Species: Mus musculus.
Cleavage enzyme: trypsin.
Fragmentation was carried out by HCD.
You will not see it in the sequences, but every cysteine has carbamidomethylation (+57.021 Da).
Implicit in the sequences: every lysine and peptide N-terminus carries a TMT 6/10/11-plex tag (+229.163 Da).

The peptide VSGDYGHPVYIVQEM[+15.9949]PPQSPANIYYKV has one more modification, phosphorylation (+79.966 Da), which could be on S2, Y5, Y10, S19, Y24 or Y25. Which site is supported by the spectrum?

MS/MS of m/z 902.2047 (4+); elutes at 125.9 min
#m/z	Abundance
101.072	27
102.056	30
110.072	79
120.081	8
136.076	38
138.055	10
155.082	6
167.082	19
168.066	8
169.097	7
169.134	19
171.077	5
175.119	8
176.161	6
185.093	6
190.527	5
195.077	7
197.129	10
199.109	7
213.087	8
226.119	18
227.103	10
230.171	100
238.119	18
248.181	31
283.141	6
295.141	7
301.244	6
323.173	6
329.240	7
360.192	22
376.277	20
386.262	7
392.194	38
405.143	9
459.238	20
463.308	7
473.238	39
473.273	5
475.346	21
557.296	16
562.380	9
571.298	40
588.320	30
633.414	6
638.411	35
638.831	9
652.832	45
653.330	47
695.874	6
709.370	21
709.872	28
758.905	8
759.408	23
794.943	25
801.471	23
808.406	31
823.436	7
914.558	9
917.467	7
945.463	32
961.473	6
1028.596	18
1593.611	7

The modification is placed on S19, which gives VSGDYGHPVYIVQEM[+15.9949]PPQS[+79.9663]PANIYYKV. It is S19, and not Y24, that fits y4 at 801.471, y5 at 914.558 and y6 at 1028.596. There is a fit between y3 at 638.411, y4 at 801.471 and y6 at 1028.596 and S19, and none between y3 at 638.411, y4 at 801.471 and y6 at 1028.596 and Y25. The assignment to S19 agrees with b10++ at 652.832, b11++ at 709.370 and b12++ at 758.905, while the assignment to Y10 does not.

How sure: 98%
Identified fragments:
101.072: Imm-Q
102.056: Imm-E
110.072: Imm-H
136.076: Imm-Y
169.097: int. PA
169.134: int. PV-CO
197.129: int. PV
226.119: int. PQ
230.171: tag ion
283.141: int. PAN
301.244: a1
323.173: int. PPQ
329.240: b1
360.192: int. PVY
405.143: int. QEM[+15.9949]
473.238: b7++
475.346: y2
571.298: b9++
588.320: b4
638.411: y3
652.832: b10++
653.330: b10++ isotope
709.370: b11++
709.872: b11++ isotope
758.905: b12++
801.471: y4
808.406: b6
914.558: y5
917.467: a7
945.463: b7
1028.596: y6